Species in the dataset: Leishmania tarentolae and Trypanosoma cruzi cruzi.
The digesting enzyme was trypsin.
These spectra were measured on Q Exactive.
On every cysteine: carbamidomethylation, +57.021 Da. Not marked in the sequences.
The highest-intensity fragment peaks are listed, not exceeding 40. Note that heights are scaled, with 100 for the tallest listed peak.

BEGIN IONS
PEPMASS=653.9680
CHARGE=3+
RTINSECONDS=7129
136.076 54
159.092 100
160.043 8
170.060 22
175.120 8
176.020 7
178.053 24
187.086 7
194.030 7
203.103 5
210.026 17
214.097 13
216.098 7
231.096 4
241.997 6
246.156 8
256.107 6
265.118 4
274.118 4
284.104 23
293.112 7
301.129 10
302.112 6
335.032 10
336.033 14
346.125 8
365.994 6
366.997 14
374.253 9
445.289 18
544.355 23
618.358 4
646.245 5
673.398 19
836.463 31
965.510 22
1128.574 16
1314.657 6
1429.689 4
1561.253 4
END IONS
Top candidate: WNTEDWYEYEVAKAR (prob. 0.99)
Modifications: none | Molecular formula: C90H122N22O28 | Calculated mass: 1958.8799 Da | Precursor error: +1.2 ppm | Bonds covered: 12 of 14 | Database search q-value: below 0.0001 | Source protein: Uncharacterized protein (LtaPh_3300100, A0A640KW45) | Location: 209-223 | Species: Leishmania tarentolae | Observed mass: 1958.882 Da | Residues whose order the peaks leave open: W1-N2, T3-E4
What each peak is: 175.120 [y1], 246.156 [y2], 374.253 [y3], 445.289 [y4], 544.355 [y5], 673.398 [y6], 836.463 [y7], 965.510 [y8], 1128.574 [y9], 1314.657 [y10], 1429.689 [y11], 301.129 [b2], 646.245 [b5], 284.104 [b2-NH3], 203.103 [int TE-CO], 216.098 [int NT], 231.096 [int TE], 265.118 [int YE-CO], 274.118 [int DW-CO], 293.112 [int YE], 302.112 [int DW], 346.125 [int TED], 136.076 [Y immonium], 159.092 [W immonium]